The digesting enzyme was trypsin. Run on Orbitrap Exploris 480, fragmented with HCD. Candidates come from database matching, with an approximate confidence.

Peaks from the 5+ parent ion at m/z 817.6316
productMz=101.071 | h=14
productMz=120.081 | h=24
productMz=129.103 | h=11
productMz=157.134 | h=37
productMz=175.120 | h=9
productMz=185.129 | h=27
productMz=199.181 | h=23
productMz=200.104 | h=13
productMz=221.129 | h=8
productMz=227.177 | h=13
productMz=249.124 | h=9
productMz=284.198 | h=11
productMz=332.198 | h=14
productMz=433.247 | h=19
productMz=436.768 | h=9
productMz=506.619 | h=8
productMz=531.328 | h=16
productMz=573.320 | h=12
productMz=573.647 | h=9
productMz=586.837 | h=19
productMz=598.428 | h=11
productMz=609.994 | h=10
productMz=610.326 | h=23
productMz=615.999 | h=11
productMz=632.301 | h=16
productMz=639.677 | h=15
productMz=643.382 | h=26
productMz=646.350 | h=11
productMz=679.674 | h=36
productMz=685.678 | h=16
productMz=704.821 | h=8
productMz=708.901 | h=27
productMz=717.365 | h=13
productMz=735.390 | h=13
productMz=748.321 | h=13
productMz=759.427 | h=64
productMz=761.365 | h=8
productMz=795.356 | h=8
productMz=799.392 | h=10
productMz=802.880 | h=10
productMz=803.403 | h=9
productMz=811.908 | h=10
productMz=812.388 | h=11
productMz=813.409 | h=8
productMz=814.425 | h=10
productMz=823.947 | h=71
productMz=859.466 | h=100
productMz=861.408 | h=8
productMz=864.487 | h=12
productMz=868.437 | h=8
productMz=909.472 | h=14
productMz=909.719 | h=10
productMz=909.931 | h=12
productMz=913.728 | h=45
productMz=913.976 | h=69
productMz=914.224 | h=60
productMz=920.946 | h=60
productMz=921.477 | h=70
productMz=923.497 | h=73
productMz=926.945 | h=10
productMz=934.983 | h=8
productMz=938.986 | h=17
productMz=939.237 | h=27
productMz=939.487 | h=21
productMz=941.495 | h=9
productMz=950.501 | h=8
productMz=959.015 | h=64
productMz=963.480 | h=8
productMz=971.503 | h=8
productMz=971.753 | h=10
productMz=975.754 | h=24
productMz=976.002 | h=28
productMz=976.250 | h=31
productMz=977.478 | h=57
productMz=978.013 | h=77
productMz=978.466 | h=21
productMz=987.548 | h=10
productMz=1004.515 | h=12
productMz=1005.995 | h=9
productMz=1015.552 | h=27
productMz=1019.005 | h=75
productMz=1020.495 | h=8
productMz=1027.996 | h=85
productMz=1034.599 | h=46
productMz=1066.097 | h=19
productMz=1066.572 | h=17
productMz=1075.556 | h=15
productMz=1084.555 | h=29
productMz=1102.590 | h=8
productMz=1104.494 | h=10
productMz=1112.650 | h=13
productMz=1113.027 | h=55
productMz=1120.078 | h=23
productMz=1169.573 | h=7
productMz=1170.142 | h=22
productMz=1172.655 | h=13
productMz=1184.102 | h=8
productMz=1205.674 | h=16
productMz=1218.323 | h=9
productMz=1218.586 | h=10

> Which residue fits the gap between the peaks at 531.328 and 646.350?
With a residue mass of 115.027, aspartate (D) matches the gap of 115.022.

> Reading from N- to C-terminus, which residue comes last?
Arginine, symbol R.

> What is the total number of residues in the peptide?
Its length is 37 residues.

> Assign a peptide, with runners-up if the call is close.
ALFTPSTKAELGEHDENITLAQAETMLGKDLLDKVER
Est. probability: 99%

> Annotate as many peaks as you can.
101.07: imm(Q)
120.08: imm(F)
157.13: a2+
175.12: y1+
185.13: b2+
199.18: int LL-CO
200.10: int AQ
221.13: int FT-CO
227.18: int LL
249.12: int FT
332.20: b3+
433.25: b4+
436.77: y7++
506.62: y13+++
531.33: y4+
573.32: y15+++
586.84: y10++
616.00: y16+++
639.68: y17+++
643.38: y11++
646.35: y5+
685.68: b19+++
708.90: y12++
799.39: b15++
813.41: b23+++
823.95: y14++
859.47: y15++
920.95: b17++
923.50: y16++
950.50: y17-NH3++
959.02: y17++
977.48: b18++
987.55: y8+
1015.55: y18++
1019.01: b19-H2O++
1028.00: b19++
1075.56: b20-H2O++
1084.56: b20++
1120.08: b21++
1172.66: y10+
1184.10: b22++
Likely co-fragmented peptide: M[+15.9949]LETAGEIADGVLINASNPKDFEAAVPLIKK, charge 4, m/z 818.44; its peaks: y5+ 598.43, b7+ 748.32, b8+ 861.41, b11+ 1104.49